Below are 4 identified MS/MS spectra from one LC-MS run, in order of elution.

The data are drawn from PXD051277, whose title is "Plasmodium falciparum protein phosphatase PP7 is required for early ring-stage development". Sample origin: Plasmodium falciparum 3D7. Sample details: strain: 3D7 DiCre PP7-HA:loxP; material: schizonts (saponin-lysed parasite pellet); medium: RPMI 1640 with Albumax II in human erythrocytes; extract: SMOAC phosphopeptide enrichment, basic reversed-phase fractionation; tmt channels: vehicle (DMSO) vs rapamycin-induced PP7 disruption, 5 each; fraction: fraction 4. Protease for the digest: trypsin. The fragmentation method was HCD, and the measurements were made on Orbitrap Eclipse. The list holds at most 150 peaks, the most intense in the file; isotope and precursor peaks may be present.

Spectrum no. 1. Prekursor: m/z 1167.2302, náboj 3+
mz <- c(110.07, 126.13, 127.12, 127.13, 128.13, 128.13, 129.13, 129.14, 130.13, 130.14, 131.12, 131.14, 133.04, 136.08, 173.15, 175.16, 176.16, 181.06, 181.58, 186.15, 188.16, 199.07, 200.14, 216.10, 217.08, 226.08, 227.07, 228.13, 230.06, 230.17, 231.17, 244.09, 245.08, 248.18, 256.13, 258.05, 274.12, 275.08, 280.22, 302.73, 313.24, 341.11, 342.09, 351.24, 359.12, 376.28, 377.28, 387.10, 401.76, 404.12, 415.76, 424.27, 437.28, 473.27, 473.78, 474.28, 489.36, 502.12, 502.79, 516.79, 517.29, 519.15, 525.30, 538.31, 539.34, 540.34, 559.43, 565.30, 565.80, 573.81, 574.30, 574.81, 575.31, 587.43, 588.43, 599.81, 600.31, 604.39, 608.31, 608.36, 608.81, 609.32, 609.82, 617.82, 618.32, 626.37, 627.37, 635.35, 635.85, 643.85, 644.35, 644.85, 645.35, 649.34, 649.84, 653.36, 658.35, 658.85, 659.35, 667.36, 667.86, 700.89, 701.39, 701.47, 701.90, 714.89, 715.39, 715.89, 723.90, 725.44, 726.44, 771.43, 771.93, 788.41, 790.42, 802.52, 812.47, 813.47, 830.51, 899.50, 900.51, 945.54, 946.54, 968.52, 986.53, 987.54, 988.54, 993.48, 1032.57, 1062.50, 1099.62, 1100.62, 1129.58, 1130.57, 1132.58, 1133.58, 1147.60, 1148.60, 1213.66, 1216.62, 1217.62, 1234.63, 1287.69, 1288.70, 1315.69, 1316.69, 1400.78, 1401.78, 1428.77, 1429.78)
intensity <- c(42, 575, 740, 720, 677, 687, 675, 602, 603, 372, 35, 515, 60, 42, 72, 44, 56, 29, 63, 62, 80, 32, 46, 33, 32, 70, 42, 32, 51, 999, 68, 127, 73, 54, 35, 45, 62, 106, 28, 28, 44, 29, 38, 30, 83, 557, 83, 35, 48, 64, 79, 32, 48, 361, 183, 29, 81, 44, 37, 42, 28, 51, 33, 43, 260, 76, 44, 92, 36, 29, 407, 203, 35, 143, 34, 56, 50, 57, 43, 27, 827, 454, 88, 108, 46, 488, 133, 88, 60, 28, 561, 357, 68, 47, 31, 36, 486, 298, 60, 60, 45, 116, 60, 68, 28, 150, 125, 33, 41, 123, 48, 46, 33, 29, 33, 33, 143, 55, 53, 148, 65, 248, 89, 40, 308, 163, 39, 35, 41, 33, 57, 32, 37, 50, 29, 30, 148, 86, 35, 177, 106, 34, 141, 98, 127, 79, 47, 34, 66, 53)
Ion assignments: 376.28 y1 +K(tmt), 539.34 y2 +Y, 626.37 y3 +S, 725.44 y4 +V, 812.47 y5 +S, 899.50 y6 +S, 986.53 y7 +S, 1099.62 y8 +I, 1213.66 y9 +N, 587.43 b1 +(tmt)-K(tmt), 701.47 b2 +N, 351.24 b2²⁺, 830.51 b3 +E, 415.76 b3²⁺, 945.54 b4 +D, 473.27 b4²⁺, 1032.57 b5 +S, 516.79 b5²⁺, 1147.60 b6 +D, 574.30 b6²⁺, 608.36 y3-H2O, 968.52 y7-H2O, 1129.58 b6-H2O, 1130.57 b6-NH3, 565.30 b6-H2O²⁺, 1216.62 b7-H3PO4, 608.81 b7-H3PO4²⁺, 1315.69 b8-H3PO4, 658.35 b8-H3PO4²⁺, 1428.77 b9-H3PO4, 714.89 b9-H3PO4²⁺, 771.43 b10-H3PO4²⁺, 559.43 a1, 802.52 a3, 200.14 int. NI-CO, 216.10 int. NE-CO, 217.08 int. ED-CO, 226.08 int. NE-H2O, 227.07 int. ED-H2O, 228.13 int. NI, 244.09 int. NE, 245.08 int. ED, 274.12 int. LC(cam), 275.08 int. C(cam)N, 341.11 int. NED-H2O, 359.12 int. NED, 404.12 int. C(cam)NE, 519.15 int. C(cam)NED, 133.04 imm(C(cam)), 136.08 imm(Y), 230.17 tag ion, 126.13 tag reporter, 127.12 tag reporter, 127.13 tag reporter, 128.13 tag reporter, 128.13 tag reporter, 129.13 tag reporter, 129.14 tag reporter, 130.13 tag reporter, 130.14 tag reporter, 131.14 tag reporter, 231.17 tag ion+i, 377.28 y1+i, 473.78 b4²⁺+i, 474.28 b4²⁺+2i, 517.29 b5²⁺+i, 540.34 y2+i, 565.80 b6-H2O²⁺+i, 574.81 b6²⁺+i, 575.31 b6²⁺+2i, 588.43 b1+i, 609.32 b7-H3PO4²⁺+i, 609.82 b7-H3PO4²⁺+2i, 627.37 y3+i, 658.85 b8-H3PO4²⁺+i, 659.35 b8-H3PO4²⁺+2i, 715.39 b9-H3PO4²⁺+i, 715.89 b9-H3PO4²⁺+2i, 726.44 y4+i, 771.93 b10-H3PO4²⁺+i, 813.47 y5+i, 900.51 y6+i, 946.54 b4+i, 987.54 y7+i, 988.54 y7+2i, 1100.62 y8+i, 1148.60 b6+i, 1217.62 b7-H3PO4+i, 1316.69 b8-H3PO4+i, 1429.78 b9-H3PO4+i
Assignment: (tmt)-K(tmt)NEDSDS(ph)VILC(cam)NEDENISSSVSYK(tmt)
Estimated probability: 99%

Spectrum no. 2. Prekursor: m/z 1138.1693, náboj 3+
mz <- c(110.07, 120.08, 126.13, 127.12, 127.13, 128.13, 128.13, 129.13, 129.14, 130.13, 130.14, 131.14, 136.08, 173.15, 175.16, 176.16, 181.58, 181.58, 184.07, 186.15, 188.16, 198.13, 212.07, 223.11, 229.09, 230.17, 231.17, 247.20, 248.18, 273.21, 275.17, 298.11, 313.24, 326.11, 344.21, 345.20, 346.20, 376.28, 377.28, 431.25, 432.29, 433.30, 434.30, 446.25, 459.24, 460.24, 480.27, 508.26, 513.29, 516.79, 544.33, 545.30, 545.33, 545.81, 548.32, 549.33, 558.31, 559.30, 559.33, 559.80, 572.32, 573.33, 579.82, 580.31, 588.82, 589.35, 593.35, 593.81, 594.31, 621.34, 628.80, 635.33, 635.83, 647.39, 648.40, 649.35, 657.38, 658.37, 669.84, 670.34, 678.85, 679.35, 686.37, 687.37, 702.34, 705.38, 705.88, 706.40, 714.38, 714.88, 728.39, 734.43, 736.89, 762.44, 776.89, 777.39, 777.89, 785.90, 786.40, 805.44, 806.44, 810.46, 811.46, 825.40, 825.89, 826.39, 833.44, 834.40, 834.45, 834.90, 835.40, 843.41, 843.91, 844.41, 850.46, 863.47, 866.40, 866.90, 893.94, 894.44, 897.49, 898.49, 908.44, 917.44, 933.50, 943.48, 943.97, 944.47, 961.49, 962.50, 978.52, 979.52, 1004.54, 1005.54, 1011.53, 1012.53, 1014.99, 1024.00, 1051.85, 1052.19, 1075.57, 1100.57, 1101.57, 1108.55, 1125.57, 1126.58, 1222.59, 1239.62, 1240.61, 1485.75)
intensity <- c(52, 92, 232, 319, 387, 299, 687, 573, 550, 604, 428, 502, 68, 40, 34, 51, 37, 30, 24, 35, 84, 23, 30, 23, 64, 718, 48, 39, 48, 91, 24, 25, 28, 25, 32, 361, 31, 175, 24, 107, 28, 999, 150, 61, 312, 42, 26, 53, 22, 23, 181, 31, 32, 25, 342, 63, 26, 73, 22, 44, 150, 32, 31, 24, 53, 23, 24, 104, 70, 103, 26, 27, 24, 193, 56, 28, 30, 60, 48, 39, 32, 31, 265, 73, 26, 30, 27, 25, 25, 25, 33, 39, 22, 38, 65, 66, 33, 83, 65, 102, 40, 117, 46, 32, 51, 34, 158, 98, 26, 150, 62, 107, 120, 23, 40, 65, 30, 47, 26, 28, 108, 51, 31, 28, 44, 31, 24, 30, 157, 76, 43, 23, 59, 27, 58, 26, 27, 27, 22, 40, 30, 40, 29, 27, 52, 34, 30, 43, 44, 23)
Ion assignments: 376.28 y1 +K(tmt), 433.30 y2 +G, 548.32 y3 +D, 647.39 y4 +V, 810.46 y5 +Y, 897.49 y6 +S, 1011.53 y7 +N, 1125.57 y8 +N, 1239.62 y9 +N, 669.84 y10²⁺ +V, 1485.75 y11 +F, 345.20 b1 +(tmt)-D, 459.24 b2 +N, 572.32 b3 +I, 686.37 b4 +N, 833.44 b5 +F, 961.49 b6 +Q, 559.30 b7²⁺ +R, 1108.55 y8-NH3, 1222.59 y9-NH3, 943.48 b6-H2O, 1100.57 b7-NH3, 593.81 b8-H3PO4²⁺, 431.25 a2, 544.33 a3, 658.37 a4, 805.44 a5, 933.50 a6, 229.09 int. NN, 120.08 imm(F), 136.08 imm(Y), 230.17 tag ion, 126.13 tag reporter, 127.12 tag reporter, 127.13 tag reporter, 128.13 tag reporter, 128.13 tag reporter, 129.13 tag reporter, 129.14 tag reporter, 130.13 tag reporter, 130.14 tag reporter, 131.14 tag reporter, 231.17 tag ion+i, 346.20 b1+i, 377.28 y1+i, 434.30 y2+i, 460.24 b2+i, 545.33 a3+i, 549.33 y3+i, 559.80 b7²⁺+i, 573.33 b3+i, 594.31 b8-H3PO4²⁺+i, 648.40 y4+i, 670.34 y10²⁺+i, 687.37 b4+i, 806.44 a5+i, 811.46 y5+i, 898.49 y6+i, 944.47 b6-H2O+i, 962.50 b6+i, 1012.53 y7+i, 1101.57 b7-NH3+i, 1126.58 y8+i, 1240.61 y9+i
Assignment: (tmt)-DNINFQRS(ph)M(ox)S(ph)VDDFVNNNSYVDGK(tmt)
Estimated probability: 99%

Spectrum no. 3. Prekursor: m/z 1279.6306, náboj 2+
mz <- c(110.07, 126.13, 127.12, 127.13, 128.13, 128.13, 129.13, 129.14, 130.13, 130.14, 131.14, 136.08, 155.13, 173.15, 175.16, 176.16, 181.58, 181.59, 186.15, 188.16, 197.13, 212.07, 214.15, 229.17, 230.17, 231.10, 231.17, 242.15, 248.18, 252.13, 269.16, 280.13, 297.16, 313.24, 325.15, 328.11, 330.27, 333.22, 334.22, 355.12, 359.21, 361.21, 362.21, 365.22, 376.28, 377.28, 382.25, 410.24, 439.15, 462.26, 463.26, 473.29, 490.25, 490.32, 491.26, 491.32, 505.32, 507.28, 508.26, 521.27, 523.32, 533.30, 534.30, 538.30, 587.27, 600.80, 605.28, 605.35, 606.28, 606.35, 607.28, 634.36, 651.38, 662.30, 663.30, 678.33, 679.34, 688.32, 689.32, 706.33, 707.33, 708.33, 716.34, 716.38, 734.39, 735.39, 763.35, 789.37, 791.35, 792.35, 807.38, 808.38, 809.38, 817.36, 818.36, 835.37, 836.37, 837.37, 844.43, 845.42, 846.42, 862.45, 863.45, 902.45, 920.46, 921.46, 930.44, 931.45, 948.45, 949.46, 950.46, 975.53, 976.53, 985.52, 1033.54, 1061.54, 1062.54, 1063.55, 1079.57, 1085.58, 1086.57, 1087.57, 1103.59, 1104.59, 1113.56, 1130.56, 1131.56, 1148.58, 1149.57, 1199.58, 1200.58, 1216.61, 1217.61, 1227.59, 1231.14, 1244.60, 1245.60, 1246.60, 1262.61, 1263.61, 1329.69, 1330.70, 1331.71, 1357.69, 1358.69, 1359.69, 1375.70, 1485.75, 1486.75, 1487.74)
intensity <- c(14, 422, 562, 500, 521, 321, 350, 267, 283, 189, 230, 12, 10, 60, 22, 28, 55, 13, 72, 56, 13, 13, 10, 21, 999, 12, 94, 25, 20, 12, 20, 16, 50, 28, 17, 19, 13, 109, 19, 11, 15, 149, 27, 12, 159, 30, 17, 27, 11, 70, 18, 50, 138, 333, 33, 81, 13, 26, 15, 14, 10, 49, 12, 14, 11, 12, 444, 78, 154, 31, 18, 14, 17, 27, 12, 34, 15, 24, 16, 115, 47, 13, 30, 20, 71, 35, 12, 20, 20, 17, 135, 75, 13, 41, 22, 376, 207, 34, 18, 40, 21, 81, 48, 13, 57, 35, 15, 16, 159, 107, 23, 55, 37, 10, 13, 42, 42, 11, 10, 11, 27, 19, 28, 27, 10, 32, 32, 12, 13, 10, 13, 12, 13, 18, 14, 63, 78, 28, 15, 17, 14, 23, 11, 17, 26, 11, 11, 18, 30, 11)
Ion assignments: 376.28 y1 +K(tmt), 490.32 y2 +N, 605.35 y3 +D, 734.39 y4 +E, 862.45 y5 +Q, 975.53 y6 +I, 1103.59 y7 +Q, 361.21 b1 +(tmt)-M, 490.25 b2 +E, 605.28 b3 +D, 706.33 b4 +T, 835.37 b5 +E, 948.45 b6 +L, 1061.54 b7 +L, 473.29 y2-NH3, 716.38 y4-H2O, 844.43 y5-H2O, 845.42 y5-NH3, 1085.58 y7-H2O, 1086.57 y7-NH3, 587.27 b3-H2O, 688.32 b4-H2O, 817.36 b5-H2O, 930.44 b6-H2O, 1130.56 b8-H3PO4, 1244.60 b9-H3PO4, 1357.69 b10-H3PO4, 1485.75 b11-H3PO4, 333.22 a1, 462.26 a2, 678.33 a4, 807.38 a5, 920.46 a6, 1033.54 a7, 214.15 int. IQ-CO, 231.10 int. TE, 242.15 int. IQ, 230.17 tag ion, 126.13 tag reporter, 127.12 tag reporter, 127.13 tag reporter, 128.13 tag reporter, 128.13 tag reporter, 129.13 tag reporter, 129.14 tag reporter, 130.13 tag reporter, 130.14 tag reporter, 131.14 tag reporter, 231.17 tag ion+i, 334.22 a1+i, 362.21 b1+i, 377.28 y1+i, 463.26 a2+i, 491.26 b2+i, 491.32 y2+i, 606.28 b3+i, 606.35 y3+i, 679.34 a4+i, 689.32 b4-H2O+i, 707.33 b4+i, 708.33 b4+2i, 735.39 y4+i, 808.38 a5+i, 809.38 a5+2i, 818.36 b5-H2O+i, 836.37 b5+i, 837.37 b5+2i, 846.42 y5-NH3+i, 863.45 y5+i, 921.46 a6+i, 931.45 b6-H2O+i, 949.46 b6+i, 950.46 b6+2i, 976.53 y6+i, 1062.54 b7+i, 1063.55 b7+2i, 1087.57 y7-NH3+i, 1104.59 y7+i, 1131.56 b8-H3PO4+i, 1245.60 b9-H3PO4+i, 1246.60 b9-H3PO4+2i, 1358.69 b10-H3PO4+i, 1359.69 b10-H3PO4+2i, 1486.75 b11-H3PO4+i, 1487.74 b11-H3PO4+2i
Assignment: (tmt)-MEDTELLS(ph)NIQIQEDNK(tmt)
Estimated probability: 99%

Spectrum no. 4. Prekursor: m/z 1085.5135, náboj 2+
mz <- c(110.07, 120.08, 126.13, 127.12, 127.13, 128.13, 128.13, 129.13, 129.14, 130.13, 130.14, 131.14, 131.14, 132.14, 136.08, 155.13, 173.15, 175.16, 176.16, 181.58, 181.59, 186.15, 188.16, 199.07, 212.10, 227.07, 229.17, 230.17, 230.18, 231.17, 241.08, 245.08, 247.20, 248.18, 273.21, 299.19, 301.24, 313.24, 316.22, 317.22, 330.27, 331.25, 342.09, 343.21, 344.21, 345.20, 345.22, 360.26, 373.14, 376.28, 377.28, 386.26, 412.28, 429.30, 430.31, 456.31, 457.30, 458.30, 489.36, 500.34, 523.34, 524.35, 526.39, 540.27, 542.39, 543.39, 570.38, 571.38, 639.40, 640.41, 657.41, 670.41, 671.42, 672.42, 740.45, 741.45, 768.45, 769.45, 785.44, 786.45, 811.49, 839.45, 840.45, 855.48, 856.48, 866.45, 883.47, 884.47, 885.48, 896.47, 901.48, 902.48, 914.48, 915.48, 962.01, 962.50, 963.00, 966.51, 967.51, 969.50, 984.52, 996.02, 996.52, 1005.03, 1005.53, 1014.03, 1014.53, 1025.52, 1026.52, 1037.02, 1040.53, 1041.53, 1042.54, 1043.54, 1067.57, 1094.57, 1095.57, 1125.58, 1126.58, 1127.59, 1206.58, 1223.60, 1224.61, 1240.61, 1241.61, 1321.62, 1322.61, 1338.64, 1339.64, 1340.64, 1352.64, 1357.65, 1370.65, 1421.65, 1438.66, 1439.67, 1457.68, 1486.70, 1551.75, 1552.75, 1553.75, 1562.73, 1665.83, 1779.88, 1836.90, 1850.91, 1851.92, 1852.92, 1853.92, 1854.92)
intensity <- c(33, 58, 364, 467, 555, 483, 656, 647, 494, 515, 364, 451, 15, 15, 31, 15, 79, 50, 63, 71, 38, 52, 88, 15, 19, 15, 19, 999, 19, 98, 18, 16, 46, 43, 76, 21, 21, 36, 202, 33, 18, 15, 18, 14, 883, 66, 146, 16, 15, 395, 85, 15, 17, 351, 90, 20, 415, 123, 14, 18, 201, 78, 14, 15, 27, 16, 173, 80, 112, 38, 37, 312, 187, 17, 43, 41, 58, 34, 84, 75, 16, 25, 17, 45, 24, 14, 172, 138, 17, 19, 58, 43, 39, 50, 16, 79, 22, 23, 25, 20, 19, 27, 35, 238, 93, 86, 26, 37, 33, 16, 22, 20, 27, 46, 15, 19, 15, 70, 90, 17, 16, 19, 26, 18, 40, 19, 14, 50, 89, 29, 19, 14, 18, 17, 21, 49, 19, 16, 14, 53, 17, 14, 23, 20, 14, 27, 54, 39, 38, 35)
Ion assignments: 376.28 y1 +K(tmt), 523.34 y2 +F, 670.41 y3 +F, 785.44 y4 +D, 914.48 y5 +E, 1042.54 y6 +Q, 344.21 b1 +(tmt)-N, 457.30 b2 +I, 570.38 b3 +L, 896.47 y5-H2O, 1025.52 y6-NH3, 1125.58 y7-CH4SO, 1240.61 y8-CH4SO, 639.40 b4-H3PO4, 768.45 b5-H3PO4, 883.47 b6-H3PO4, 316.22 a1, 429.30 a2, 542.39 a3, 227.07 int. ED-H2O, 245.08 int. ED, 373.14 int. QED, 120.08 imm(F), 230.17 tag ion, 126.13 tag reporter, 127.12 tag reporter, 127.13 tag reporter, 128.13 tag reporter, 128.13 tag reporter, 129.13 tag reporter, 129.14 tag reporter, 130.13 tag reporter, 130.14 tag reporter, 131.14 tag reporter, 131.14 tag reporter, 132.14 tag reporter+i, 231.17 tag ion+i, 317.22 a1+i, 345.22 b1+i, 377.28 y1+i, 430.31 a2+i, 458.30 b2+i, 524.35 y2+i, 543.39 a3+i, 571.38 b3+i, 640.41 b4-H3PO4+i, 671.42 y3+i, 672.42 y3+2i, 769.45 b5-H3PO4+i, 786.45 y4+i, 884.47 b6-H3PO4+i, 885.48 b6-H3PO4+2i, 1026.52 y6-NH3+i, 1126.58 y7-CH4SO+i, 1127.59 y7-CH4SO+2i
Assignment: (tmt)-NILS(ph)EDM(ox)QEDFFK(tmt)
Estimated probability: 99%